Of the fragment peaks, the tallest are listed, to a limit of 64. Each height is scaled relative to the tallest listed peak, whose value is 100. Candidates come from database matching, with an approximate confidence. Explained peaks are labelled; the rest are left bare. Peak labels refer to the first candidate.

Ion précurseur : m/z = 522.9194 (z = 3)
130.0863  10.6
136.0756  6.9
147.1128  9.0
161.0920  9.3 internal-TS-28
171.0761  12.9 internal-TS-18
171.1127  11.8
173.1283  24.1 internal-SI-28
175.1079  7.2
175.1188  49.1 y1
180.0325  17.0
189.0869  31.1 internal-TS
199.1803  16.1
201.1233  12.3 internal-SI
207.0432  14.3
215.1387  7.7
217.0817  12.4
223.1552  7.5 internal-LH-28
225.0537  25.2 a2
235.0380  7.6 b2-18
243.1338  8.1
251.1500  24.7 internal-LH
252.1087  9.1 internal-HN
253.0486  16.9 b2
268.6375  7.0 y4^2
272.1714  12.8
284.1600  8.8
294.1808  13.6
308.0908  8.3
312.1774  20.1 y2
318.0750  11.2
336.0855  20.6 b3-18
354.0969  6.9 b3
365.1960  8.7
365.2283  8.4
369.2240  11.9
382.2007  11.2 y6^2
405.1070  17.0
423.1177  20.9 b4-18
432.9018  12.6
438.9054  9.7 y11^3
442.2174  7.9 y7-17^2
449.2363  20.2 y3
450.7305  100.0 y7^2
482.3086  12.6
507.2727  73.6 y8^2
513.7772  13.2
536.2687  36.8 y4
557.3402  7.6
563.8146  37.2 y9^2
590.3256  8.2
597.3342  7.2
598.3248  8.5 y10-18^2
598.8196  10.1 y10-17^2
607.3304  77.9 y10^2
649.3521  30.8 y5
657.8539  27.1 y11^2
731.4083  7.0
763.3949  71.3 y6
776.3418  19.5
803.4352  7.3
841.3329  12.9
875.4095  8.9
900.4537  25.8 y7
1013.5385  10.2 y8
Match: C[Trioxidation]TTSILHNLSHHR
Confidence: 85%
Other candidates: none of these (confidence 15%)
Chemical formula: C63H103N23O22S
Mass error: -0.3 ppm
Matched intensity: 72%
Protein: Junction plakoglobin (Jup, Q02257)
Position in protein: 204-216
Neutral mass: 1565.736 Da
Order not fixed by the main ion series: C1-T2

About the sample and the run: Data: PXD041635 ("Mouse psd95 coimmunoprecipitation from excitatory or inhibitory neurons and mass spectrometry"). Biological source: Mus musculus. The sample: genotype: PSD95-GFP knock-in, Cre in CaMKII excitatory neurons; neuron type: excitatory; extract: GFP nanobody pull-down of PSD95 complexes. The protease here was trypsin. Data were collected with HCD fragmentation on LTQ.